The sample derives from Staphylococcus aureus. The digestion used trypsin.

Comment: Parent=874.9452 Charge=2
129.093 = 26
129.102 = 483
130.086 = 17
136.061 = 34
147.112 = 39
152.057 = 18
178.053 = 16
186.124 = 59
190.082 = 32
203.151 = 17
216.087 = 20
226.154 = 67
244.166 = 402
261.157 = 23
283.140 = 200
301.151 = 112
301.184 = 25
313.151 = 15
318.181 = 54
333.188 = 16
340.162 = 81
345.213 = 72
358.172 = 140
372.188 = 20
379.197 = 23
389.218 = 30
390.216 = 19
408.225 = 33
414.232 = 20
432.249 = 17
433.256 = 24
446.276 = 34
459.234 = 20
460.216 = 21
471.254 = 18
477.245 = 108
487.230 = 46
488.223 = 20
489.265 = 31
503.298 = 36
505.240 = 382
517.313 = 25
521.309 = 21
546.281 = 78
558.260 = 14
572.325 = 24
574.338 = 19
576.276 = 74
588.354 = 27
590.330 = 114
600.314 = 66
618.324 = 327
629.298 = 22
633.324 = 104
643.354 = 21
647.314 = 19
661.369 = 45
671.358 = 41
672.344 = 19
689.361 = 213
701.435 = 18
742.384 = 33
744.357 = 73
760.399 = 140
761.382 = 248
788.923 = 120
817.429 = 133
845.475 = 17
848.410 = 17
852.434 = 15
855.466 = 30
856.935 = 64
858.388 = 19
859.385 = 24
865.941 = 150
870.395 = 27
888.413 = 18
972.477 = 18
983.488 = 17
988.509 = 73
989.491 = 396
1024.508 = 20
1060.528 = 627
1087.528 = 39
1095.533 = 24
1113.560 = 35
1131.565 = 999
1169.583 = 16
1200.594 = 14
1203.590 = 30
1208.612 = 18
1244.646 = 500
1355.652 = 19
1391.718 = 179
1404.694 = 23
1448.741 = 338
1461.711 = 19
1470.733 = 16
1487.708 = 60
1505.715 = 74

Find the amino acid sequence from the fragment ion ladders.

The precursor, m/z 874.9452 with charge state 2+, has neutral mass 1747.876 Da.

y series, C-terminal residue first, counted from water plus a proton (19.018):
y1 147.112: +128.094 = K
y2 244.166: +97.054 = P
y3 345.213: +101.047 = T
y4 432.249: +87.036 = S
y5 489.265: +57.016 = G
y6 546.281: +57.016 = G
y7 633.324: +87.043 = S
y8 761.382: +128.058 = Q
y10 989.491: +228.109 = perhaps D + L/I, or E + V, or M + P (order unknown)
y11 1060.528: +71.037 = A
y12 1131.565: +71.037 = A
y13 1244.646: +113.081 = L/I
y14 1391.718: +147.072 = F
y15 1448.741: +57.023 = G
Delta (MH+ - last y): 300.14 = perhaps H + Y, or N + W (order unknown)

b ions read from the N-terminal end; the starting point is a proton (1.007):
b(n) 301.151: +300.144 = a gap (residues unknown)
b(n) 358.172: +57.021 = G
b(n) 505.240: +147.068 = F
b(n) 618.324: +113.084 = L/I
b(n) 689.361: +71.037 = A
b(n) 760.399: +71.038 = A
b(n) 988.509: +228.110 = perhaps D + L/I, or E + V, or M + P (order unknown)
b(n) 1203.590: +215.081 = perhaps N + T, or Q + S (order unknown)
b(n) 1505.715: +302.125 = a gap (residues unknown)
MH+ minus water minus the last b ion: 225.16 = perhaps K + P (order unknown)

Result: [gap 300.144]GFLAA[gap 228.110]QSGGSTPK, incomplete where a mass is shown. L = Leu or Ile.

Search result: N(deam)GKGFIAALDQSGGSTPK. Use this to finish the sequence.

300.144 = N(deam)GK (calculated 300.143)
228.110 = LD (calculated 228.111)
Its calculated mass is 1747.874 Da, and the precursor gives 1747.876.

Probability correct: 99%
Matched peaks:
| m/z | ion |
|---|---|
| 147.11 | y1 |
| 244.17 | y2 |
| 345.21 | y3 |
| 432.25 | y4 |
| 489.27 | y5 |
| 546.28 | y6 |
| 633.32 | y7 |
| 761.38 | y8 |
| 989.49 | y10 |
| 1060.53 | y11 |
| 1131.57 | y12 |
| 1244.65 | y13 |
| 1391.72 | y14 |
| 1448.74 | y15 |
| 788.92 | y16 2+ |
| 817.43 | y17 2+ |
| 301.15 | b3 |
| 358.17 | b4 |
| 505.24 | b5 |
| 618.32 | b6 |
| 689.36 | b7 |
| 760.40 | b8 |
| 988.51 | b10 |
| 1203.59 | b12 |
| 1505.72 | b16 |
| 129.10 | y1-H2O |
| 130.09 | y1-NH3 |
| 226.15 | y2-H2O |
| 414.23 | y4-H2O |
| 471.25 | y5-H2O |
| 744.36 | y8-NH3 |
| 858.39 | y9-H2O |
| 859.39 | y9-NH3 |
| 1113.56 | y12-H2O |
| 283.14 | b3-H2O |
| 340.16 | b4-H2O |
| 487.23 | b5-H2O |
| 600.31 | b6-H2O |
| 671.36 | b7-H2O |
| 672.34 | b7-NH3 |
| 742.38 | b8-H2O |
| 855.47 | b9-H2O |
| 1487.71 | b16-H2O |
| 477.25 | a5 |
| 590.33 | a6 |
| 661.37 | a7 |
| 865.94 | parent-H2O 2+ |
| 186.12 | int(GK) |
| 318.18 | int(GFI) |
| 389.22 | int(GFIA) |
| 390.22 | int(GKGF) |
| 446.28 | int(KGFI) |